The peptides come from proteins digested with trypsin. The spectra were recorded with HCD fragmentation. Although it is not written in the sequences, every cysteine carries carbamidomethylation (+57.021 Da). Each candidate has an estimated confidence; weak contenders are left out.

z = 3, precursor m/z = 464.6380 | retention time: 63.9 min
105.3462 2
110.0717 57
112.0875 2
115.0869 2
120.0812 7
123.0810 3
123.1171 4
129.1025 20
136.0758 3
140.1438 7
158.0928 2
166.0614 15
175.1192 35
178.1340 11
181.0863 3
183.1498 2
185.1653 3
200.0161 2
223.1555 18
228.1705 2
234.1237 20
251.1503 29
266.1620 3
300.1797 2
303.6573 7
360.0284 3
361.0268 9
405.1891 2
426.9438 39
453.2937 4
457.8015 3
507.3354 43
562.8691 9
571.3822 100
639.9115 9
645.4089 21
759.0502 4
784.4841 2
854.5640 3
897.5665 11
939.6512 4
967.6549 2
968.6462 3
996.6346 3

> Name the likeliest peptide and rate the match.
LHKVLRPFLLR
Chance of being right: 0.99
Lower-ranked matches: none found

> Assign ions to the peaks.
y9^2+ at 571.38 | imm(H) at 110.07 | y8^2+ at 507.34 | y10^3+ at 426.94 | y1 at 175.12 | b2 at 251.15 | y5 at 645.41 | a2 at 223.16 | y7-NH3 at 897.57 | y9-NH3^2+ at 562.87 | y10^2+ at 639.91 | imm(F) at 120.08 | y7^2+ at 457.80 | y8-NH3 at 996.63 | int. HK at 266.16 | y1-NH3 at 158.09 | imm(R-NH3) at 112.09 | int. KV at 228.17 | y6-NH3 at 784.48